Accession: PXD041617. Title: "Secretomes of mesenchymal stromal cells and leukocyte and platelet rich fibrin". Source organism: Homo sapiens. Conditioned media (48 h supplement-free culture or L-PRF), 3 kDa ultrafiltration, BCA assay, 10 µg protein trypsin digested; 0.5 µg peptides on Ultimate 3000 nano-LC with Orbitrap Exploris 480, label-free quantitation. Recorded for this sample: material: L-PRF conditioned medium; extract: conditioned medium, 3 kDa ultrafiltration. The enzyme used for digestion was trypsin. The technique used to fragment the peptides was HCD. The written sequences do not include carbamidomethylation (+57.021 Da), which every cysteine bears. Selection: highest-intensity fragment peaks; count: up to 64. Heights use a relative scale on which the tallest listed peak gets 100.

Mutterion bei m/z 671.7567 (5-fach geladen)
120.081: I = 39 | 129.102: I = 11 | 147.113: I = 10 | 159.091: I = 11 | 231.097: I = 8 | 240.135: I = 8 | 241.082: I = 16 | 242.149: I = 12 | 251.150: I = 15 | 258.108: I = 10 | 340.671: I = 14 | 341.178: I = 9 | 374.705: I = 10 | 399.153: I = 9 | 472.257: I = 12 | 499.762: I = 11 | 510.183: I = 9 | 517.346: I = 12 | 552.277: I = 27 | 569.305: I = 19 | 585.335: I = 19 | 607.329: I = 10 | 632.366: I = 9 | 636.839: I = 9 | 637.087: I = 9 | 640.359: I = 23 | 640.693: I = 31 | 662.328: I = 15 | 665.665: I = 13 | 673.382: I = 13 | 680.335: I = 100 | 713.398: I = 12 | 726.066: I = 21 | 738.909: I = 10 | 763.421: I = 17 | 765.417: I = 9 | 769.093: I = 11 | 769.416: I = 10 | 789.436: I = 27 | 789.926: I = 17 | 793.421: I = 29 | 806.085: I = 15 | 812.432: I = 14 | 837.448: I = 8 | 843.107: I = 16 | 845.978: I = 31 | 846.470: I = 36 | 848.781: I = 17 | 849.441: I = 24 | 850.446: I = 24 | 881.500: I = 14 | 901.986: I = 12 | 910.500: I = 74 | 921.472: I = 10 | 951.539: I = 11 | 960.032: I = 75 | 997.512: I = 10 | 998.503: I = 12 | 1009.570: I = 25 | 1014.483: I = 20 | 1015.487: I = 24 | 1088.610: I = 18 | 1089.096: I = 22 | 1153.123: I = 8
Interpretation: LHTEAQIQEEGTVVELTGRQSSEITRTITK [90%]
Mods: none; Molecular formula: C141H240N42O52; Error: +1.3 ppm; Intensity explained: 54%; Bond coverage: 14 of 29; Organism: Homo sapiens; Measured neutral mass: 3353.747 Da; Stretches of unproven order: L1-H2, T3-A5, G11-T12, G18-T29
Annotation:
120.081: I = 39 (n/a) | 129.102: I = 11 (y1-18) | 147.113: I = 10 (y1) | 159.091: I = 11 (n/a) | 231.097: I = 8 (int(TE)) | 240.135: I = 8 (n/a) | 241.082: I = 16 (n/a) | 242.149: I = 12 (int(QI)) | 251.150: I = 15 (b2) | 258.108: I = 10 (int(QE)) | 340.671: I = 14 (b6(2+)) | 341.178: I = 9 (n/a) | 374.705: I = 10 (n/a) | 399.153: I = 9 (n/a) | 472.257: I = 12 (n/a) | 499.762: I = 11 (n/a) | 510.183: I = 9 (n/a) | 517.346: I = 12 (n/a) | 552.277: I = 27 (b5) | 569.305: I = 19 (n/a) | 585.335: I = 19 (n/a) | 607.329: I = 10 (y16(3+)) | 632.366: I = 9 (n/a) | 636.839: I = 9 (n/a) | 637.087: I = 9 (n/a) | 640.359: I = 23 (y17(3+)) | 640.693: I = 31 (y17(3+) 13C) | 662.328: I = 15 (b6-18) | 665.665: I = 13 (n/a) | 673.382: I = 13 (y18(3+)) | 680.335: I = 100 (b6) | 713.398: I = 12 (n/a) | 726.066: I = 21 (y20(3+)) | 738.909: I = 10 (y13(2+)) | 763.421: I = 17 (n/a) | 765.417: I = 9 (n/a) | 769.093: I = 11 (y21(3+)) | 769.416: I = 10 (n/a) | 789.436: I = 27 (y14(2+)) | 789.926: I = 17 (n/a) | 793.421: I = 29 (b7) | 806.085: I = 15 (n/a) | 812.432: I = 14 (n/a) | 837.448: I = 8 (n/a) | 843.107: I = 16 (n/a) | 845.978: I = 31 (y15(2+)) | 846.470: I = 36 (n/a) | 848.781: I = 17 (n/a) | 849.441: I = 24 (n/a) | 850.446: I = 24 (n/a) | 881.500: I = 14 (n/a) | 901.986: I = 12 (y16-17(2+)) | 910.500: I = 74 (y16(2+)) | 921.472: I = 10 (b8) | 951.539: I = 11 (n/a) | 960.032: I = 75 (y17(2+)) | 997.512: I = 10 (n/a) | 998.503: I = 12 (n/a) | 1009.570: I = 25 (y18(2+)) | 1014.483: I = 20 (n/a) | 1015.487: I = 24 (n/a) | 1088.610: I = 18 (y20(2+)) | 1089.096: I = 22 (n/a) | 1153.123: I = 8 (y21(2+))